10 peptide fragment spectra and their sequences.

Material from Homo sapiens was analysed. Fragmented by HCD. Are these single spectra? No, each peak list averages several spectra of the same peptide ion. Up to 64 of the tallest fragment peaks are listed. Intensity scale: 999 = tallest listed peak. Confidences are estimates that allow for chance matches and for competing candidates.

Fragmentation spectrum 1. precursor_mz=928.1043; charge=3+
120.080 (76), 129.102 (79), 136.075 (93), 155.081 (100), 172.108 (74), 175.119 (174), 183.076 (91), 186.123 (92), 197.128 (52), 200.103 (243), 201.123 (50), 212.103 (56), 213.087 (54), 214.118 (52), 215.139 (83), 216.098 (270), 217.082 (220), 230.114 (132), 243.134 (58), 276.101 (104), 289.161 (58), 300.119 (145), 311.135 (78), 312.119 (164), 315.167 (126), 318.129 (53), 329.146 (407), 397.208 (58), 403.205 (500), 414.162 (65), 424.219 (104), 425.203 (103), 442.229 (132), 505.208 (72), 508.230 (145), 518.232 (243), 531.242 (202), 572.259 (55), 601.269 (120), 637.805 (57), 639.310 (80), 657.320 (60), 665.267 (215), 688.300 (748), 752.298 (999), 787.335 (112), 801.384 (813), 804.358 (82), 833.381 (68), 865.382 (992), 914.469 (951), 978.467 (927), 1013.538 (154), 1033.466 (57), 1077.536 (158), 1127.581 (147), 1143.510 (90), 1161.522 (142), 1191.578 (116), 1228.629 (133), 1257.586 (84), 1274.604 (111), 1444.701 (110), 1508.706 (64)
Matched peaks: y1 at 175.119 | y2 at 289.161 | y3 at 403.205 | y4 at 518.232 | y5 at 665.267 | y6 at 752.298 | y7 at 865.382 | y8 at 978.467 | y9 at 1077.536 | y10 at 1191.578 | y13 at 1508.706 | b2 at 200.103 | b3 at 329.146 | b4 at 442.229 | b6 at 657.320 | b7 at 804.358 | b9 at 1033.466 | b10 at 1161.522 | b11 at 1274.604 | y5-CH4SO at 601.269 | y6-CH4SO at 688.300 | y7-CH4SO at 801.384 | y8-CH4SO at 914.469 | y9-CH4SO at 1013.538 | y10-CH4SO at 1127.581 | y11-CH4SO at 1228.629 | y11-H2O++ at 637.805 | y13-CH4SO at 1444.701 | b2-NH3 at 183.076 | b3-H2O at 311.135 | b3-NH3 at 312.119 | b4-H2O at 424.219 | b4-NH3 at 425.203 | b6-H2O at 639.310 | b7-NH3 at 787.335 | b10-H2O at 1143.510 | b11-NH3 at 1257.586 | a2 at 172.108 | internal NV-CO at 186.123 | internal LS at 201.123 | internal QT-H2O at 212.103 | internal NV at 214.118 | internal EL-CO at 215.139 | internal SQ at 216.098 | internal SE at 217.082 | internal QT at 230.114 | internal EL at 243.134 | internal QM(+15.99) at 276.101 | internal SET-H2O at 300.119 | internal TNV at 315.167 | internal SET at 318.129 | internal QM(+15.99)QT at 505.208
ID: QAELSQM(+15.99)QTQISETNVILSM(+15.99)DNNR
Assignment confidence: 0.99
Calculated mass: 2781.2909 Da
Protein match: Keratin, type II cytoskeletal 1 (KRT1, P04264)
Position in protein: 320-343

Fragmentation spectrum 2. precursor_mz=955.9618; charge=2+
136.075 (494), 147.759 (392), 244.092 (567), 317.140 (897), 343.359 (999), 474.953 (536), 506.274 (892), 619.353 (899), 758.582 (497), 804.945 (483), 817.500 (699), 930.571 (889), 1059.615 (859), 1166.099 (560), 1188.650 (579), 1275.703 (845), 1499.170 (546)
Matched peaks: y4 at 506.274 | y5 at 619.353 | y7 at 817.500 | y8 at 930.571 | y9 at 1059.615 | y10 at 1188.650 | y11 at 1275.703 | b3-H2O at 244.092
ID: SSSENMSEELVVLSFPR
Assignment confidence: 0.90
Calculated mass: 1909.9091 Da

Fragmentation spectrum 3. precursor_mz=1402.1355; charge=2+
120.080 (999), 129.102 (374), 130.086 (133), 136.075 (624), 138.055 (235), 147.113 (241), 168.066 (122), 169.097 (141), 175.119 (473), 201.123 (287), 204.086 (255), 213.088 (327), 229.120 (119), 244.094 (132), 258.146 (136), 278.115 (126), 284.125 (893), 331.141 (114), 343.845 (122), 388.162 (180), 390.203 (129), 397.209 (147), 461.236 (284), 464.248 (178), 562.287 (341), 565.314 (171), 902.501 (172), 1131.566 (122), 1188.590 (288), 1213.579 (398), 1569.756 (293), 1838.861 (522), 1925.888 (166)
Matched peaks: y1 at 175.119 | y4 at 565.314 | y9 at 1213.579 | y12 at 1569.756 | y15 at 1838.861 | y16 at 1925.888 | b2 at 169.097 | internal LS at 201.123 | internal NY at 278.115 | internal YLSP at 461.236 | imm. F at 120.080 | imm. Y at 136.075
ID: PALC(+57.02)C(+57.02)YLSPGDEQVNC(+57.02)FNINYLR
Assignment confidence: 0.90
Calculated mass: 2802.2564 Da
Protein match: Extracellular matrix protein 1 (ECM1, Q16610)
Position in protein: 483-505

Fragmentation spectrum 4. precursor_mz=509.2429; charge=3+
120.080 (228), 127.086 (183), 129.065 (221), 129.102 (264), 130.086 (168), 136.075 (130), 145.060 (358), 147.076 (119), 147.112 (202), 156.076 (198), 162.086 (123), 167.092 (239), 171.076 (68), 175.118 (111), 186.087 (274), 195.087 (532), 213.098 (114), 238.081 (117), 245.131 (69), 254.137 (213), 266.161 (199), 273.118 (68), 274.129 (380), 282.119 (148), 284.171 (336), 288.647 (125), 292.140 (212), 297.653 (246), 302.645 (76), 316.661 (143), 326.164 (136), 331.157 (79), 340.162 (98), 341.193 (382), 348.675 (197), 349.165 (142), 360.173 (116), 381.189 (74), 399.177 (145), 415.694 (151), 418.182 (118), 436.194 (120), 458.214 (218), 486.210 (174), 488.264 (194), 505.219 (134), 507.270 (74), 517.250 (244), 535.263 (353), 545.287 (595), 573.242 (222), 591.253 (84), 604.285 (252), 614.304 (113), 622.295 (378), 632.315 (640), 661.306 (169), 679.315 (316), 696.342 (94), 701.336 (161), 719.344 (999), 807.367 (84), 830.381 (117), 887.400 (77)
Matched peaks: y1 at 147.112 | y2 at 284.171 | y3 at 341.193 | y4 at 488.264 | y5 at 545.287 | y6 at 632.315 | y6++ at 316.661 | y7 at 719.344 | y7++ at 360.173 | b3 at 292.140 | b4 at 349.165 | b5 at 436.194 | b6 at 535.263 | b7 at 622.295 | b8 at 679.315 | b8++ at 340.162 | b9 at 807.367 | y1-H2O at 129.102 | y1-NH3 at 130.086 | y2-H2O at 266.161 | y6-H2O at 614.304 | y7-H2O at 701.336 | y8-NH3 at 830.381 | y8-NH3++ at 415.694 | y9-NH3 at 887.400 | b3-H2O at 274.129 | b4-H2O at 331.157 | b5-H2O at 418.182 | b6-H2O at 517.250 | b7-H2O at 604.285 | b7-H2O++ at 302.645 | b8-H2O at 661.306 | a2 at 127.086 | a6 at 507.270 | internal GS at 145.060 | internal HG-CO at 167.092 | internal GQ at 186.087 | internal HG at 195.087 | internal SGQ at 273.118 | internal HGS at 282.119 | internal HGSV at 381.189 | internal GFGH at 399.177 | imm. F at 120.080
ID: GPHGSVSGQSSGFGHK
Assignment confidence: 0.99
Calculated mass: 1524.7070 Da
Protein match: Hornerin (HRNR, Q86YZ3)
Position in protein: 689-704

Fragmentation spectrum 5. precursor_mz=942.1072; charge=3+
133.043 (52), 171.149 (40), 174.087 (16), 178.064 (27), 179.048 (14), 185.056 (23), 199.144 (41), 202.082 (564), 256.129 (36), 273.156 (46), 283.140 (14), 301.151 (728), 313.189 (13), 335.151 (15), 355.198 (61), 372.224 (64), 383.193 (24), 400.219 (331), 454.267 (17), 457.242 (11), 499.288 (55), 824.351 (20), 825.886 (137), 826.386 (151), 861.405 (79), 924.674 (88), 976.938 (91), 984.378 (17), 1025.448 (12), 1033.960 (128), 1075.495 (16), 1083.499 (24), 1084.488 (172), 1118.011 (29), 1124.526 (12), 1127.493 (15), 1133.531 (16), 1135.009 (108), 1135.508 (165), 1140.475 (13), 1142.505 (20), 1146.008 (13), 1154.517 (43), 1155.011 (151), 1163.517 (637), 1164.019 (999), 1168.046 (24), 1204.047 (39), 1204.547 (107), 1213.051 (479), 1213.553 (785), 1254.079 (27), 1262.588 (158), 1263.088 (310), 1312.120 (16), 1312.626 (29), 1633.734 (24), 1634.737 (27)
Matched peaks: y1 at 179.048 | y2 at 335.151 | y7 at 824.351 | y8 at 984.378 | y10 at 1140.475 | y15++ at 825.886 | y16++ at 861.405 | y18++ at 976.938 | y19++ at 1033.960 | y20++ at 1084.488 | y21++ at 1135.009 | y22++ at 1163.517 | y23++ at 1213.051 | y24++ at 1262.588 | y25++ at 1312.120 | b2 at 202.082 | b3 at 301.151 | b4 at 400.219 | b5 at 499.288 | y15-NH3 at 1633.734 | y19-NH3++ at 1025.448 | y22-H2O++ at 1154.517 | y22-NH3++ at 1155.011 | y23-H2O++ at 1204.047 | y23-NH3++ at 1204.547 | y24-NH3++ at 1254.079 | b2-NH3 at 185.056 | b3-H2O at 283.140 | b4-NH3 at 383.193 | a2 at 174.087 | a3 at 273.156 | a4 at 372.224 | internal VV-CO at 171.149 | internal VV at 199.144 | internal APS at 256.129 | internal NVV at 313.189 | imm. C(cam) at 133.043 | y15++ isotope at 826.386 | y21++ isotope at 1135.508 | y22++ isotope at 1164.019 | y23++ isotope at 1213.553 | y24++ isotope at 1263.088 | y25++ isotope at 1312.626 | y15-NH3 isotope at 1634.737
ID: SNVVVGTTNAC(+57.02)APSARVGVC(+57.02)GGSC(+57.02)KRC(+57.02)
Assignment confidence: 0.99
Calculated mass: 2823.2997 Da
Protein match: Keratin, type II cuticular Hb6 (KRT86, O43790)
Position in protein: 460-486

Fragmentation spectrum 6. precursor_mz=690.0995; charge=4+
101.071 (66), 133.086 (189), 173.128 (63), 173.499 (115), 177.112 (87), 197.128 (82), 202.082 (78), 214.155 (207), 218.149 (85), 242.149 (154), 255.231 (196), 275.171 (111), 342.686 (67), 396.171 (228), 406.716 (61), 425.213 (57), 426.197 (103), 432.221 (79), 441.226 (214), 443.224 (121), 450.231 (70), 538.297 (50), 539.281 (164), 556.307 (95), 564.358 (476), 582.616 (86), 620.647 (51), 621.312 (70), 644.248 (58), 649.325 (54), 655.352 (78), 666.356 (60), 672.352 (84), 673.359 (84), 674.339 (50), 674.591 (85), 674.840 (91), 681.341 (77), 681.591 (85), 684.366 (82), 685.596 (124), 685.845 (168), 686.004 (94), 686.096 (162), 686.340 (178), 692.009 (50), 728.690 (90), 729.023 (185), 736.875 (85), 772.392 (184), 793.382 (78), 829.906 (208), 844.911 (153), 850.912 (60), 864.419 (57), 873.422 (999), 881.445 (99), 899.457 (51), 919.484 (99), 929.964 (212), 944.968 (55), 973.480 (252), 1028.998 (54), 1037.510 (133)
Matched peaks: y12++ at 672.352 | y13++ at 736.875 | y14++ at 772.392 | y15++ at 829.906 | y16++ at 873.422 | y16+++ at 582.616 | y17++ at 929.964 | y18++ at 973.480 | y18+++ at 649.325 | y19++ at 1037.510 | y19+++ at 692.009 | b2 at 242.149 | b4 at 443.224 | b5 at 556.307 | b6 at 684.366 | b8 at 899.457 | y16-H2O++ at 864.419 | y19-NH3++ at 1028.998 | b4-H2O at 425.213 | b4-NH3 at 426.197 | b5-H2O at 538.297 | b5-NH3 at 539.281 | b6-H2O at 666.356 | b8-H2O at 881.445 | a1 at 101.071 | a2 at 214.155 | precursor-H2O++++ at 685.596 | precursor-NH3++++ at 685.845 | internal SN at 202.082 | precursor-NH3++++ isotope at 686.096 | precursor-NH3++++ 2nd isotope at 686.340
ID: QISNLQQSISDAEQRGENALKDAKN
Assignment confidence: 0.90
Calculated mass: 2756.3689 Da
Protein match: Keratin, type II cytoskeletal 1 (KRT1, P04264)
Position in protein: 418-442

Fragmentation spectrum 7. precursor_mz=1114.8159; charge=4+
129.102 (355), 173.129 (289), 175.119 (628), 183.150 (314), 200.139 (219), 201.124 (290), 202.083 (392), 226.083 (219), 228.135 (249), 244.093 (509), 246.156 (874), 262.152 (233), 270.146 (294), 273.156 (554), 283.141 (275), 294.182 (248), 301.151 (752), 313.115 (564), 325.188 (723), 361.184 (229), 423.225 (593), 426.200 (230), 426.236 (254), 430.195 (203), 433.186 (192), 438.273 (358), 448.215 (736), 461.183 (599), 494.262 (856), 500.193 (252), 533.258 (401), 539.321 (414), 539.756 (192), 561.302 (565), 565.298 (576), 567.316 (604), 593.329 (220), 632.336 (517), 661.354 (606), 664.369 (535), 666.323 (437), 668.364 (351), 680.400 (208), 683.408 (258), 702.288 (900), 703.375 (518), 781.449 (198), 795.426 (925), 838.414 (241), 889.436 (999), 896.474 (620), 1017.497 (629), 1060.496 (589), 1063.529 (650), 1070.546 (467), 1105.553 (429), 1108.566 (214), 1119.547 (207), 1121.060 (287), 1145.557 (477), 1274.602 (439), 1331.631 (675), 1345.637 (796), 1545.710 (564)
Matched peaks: y1 at 175.119 | y2 at 246.156 | y3 at 361.184 | y4 at 448.215 | y5 at 561.302 | y6 at 632.336 | y7 at 703.375 | y9 at 889.436 | y10 at 1017.497 | y11 at 1145.557 | y12 at 1274.602 | y13 at 1345.637 | y15 at 1545.710 | y31+++ at 1119.547 | y22-H2O++ at 1105.553
ID: NRM(+15.99)IQRLTAEIENAKC(+57.02)QRAKLEAAVAEAEQQGEAALSDAR
Assignment confidence: 0.90
Calculated mass: 4455.2347 Da
Protein match: Keratin, type II cuticular Hb5 (KRT85, P78386)
Position in protein: 343-382

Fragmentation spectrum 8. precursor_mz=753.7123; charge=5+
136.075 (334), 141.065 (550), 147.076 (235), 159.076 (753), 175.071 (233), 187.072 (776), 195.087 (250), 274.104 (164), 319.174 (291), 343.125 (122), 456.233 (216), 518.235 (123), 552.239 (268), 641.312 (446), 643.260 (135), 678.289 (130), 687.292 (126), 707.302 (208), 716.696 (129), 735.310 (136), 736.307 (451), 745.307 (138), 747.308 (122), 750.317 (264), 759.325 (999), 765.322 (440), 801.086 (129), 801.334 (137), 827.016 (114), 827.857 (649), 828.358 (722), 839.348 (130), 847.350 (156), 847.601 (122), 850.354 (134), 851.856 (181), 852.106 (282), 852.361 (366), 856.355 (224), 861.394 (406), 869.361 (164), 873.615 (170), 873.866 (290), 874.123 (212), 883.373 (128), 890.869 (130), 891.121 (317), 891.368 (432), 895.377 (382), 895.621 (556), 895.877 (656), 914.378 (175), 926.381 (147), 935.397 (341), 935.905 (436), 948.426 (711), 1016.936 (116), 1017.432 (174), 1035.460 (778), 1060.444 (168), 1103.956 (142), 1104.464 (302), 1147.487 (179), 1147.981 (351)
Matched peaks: y3 at 319.174 | y4 at 456.233 | y6 at 641.312 | y8 at 861.394 | y9 at 948.426 | y10 at 1035.460 | y10++ at 518.235 | y14++ at 687.292 | y17++ at 827.857 | y17+++ at 552.239 | y19++ at 935.397 | y20++ at 1016.936 | y20+++ at 678.289 | y21++ at 1060.444 | y21+++ at 707.302 | y22++ at 1103.956 | y23++ at 1147.487 | y23+++ at 765.322 | y25+++ at 827.016 | b2 at 187.072 | b3 at 274.104 | b15++ at 736.307 | y18-NH3++ at 883.373 | b4-H2O at 343.125 | a2 at 159.076 | precursor-NH3^5 at 750.317 | internal SS-CO at 147.076 | internal SS at 175.071 | internal GH at 195.087 | imm. Y at 136.075 | y17++ isotope at 828.358 | y19++ isotope at 935.905 | y20++ isotope at 1017.432 | y22++ isotope at 1104.464 | y23++ isotope at 1147.981
ID: GESSGFGHHESSSGQSSSYSQHGSGSGHSSGYGQHGSR
Assignment confidence: 0.90
Calculated mass: 3763.5253 Da
Protein match: Hornerin (HRNR, Q86YZ3)

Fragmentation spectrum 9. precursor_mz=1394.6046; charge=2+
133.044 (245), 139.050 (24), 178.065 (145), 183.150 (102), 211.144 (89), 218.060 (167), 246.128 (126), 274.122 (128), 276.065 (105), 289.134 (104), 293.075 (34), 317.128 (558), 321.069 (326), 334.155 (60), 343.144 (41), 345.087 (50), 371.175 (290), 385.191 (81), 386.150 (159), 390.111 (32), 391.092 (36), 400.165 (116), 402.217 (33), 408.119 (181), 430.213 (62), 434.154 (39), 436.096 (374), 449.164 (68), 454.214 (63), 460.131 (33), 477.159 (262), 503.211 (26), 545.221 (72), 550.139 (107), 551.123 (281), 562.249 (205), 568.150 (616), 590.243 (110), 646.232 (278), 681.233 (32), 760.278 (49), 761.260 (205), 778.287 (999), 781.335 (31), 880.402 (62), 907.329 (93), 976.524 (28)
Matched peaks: y3 at 408.119 | y4 at 568.150 | y5 at 681.233 | y6 at 778.287 | y7 at 907.329 | b2 at 218.060 | b3 at 317.128 | b4 at 477.159 | b5 at 590.243 | y3-H2O at 390.111 | y3-NH3 at 391.092 | y4-H2O at 550.139 | y4-NH3 at 551.123 | y6-H2O at 760.278 | y6-NH3 at 761.260 | a1 at 133.044 | a3 at 289.134 | a4 at 449.164 | a5 at 562.249 | internal LP-CO at 183.150 | internal LP at 211.144 | internal C(+57.02)L-CO at 246.128 | internal C(+57.02)L at 274.122 | internal C(+57.02)D at 276.065 | internal C(+57.02)C(+57.02)-CO at 293.075 | internal C(+57.02)C(+57.02) at 321.069 | internal C(+57.02)LP at 371.175 | internal GVC(+57.02)L at 430.213 | internal IC(+57.02)C(+57.02) at 434.154 | internal C(+57.02)C(+57.02)D at 436.096 | internal PIC(+57.02)C(+57.02)D at 646.232
ID: C(+57.02)GVC(+57.02)LPSTC(+57.02)PHTVWLLEPIC(+57.02)C(+57.02)DN
Assignment confidence: 0.90
Calculated mass: 2787.1947 Da
Protein match: Keratin-associated protein 3-2 (KRTAP3-2, Q9BYR7)
Position in protein: 28-50

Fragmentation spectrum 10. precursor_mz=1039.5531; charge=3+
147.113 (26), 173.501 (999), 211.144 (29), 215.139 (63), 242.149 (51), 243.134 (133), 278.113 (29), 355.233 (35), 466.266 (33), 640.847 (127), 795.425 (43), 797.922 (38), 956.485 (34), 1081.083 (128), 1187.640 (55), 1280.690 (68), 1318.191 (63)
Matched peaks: y1 at 147.113 | y7 at 795.425 | y11 at 1280.690 | y11++ at 640.847 | y19++ at 1081.083 | y21++ at 1187.640 | b2 at 243.134 | b8 at 956.485 | b14++ at 797.922 | b4-H2O at 466.266 | a2 at 215.139 | internal LLQ at 355.233
ID: ELLQQMNVGTRPINLEPIFQGYIDSLK
Assignment confidence: 0.90
Calculated mass: 3115.6376 Da
Protein match: Keratin, type II cytoskeletal 2 epidermal (KRT2, P35908)
Position in protein: 211-237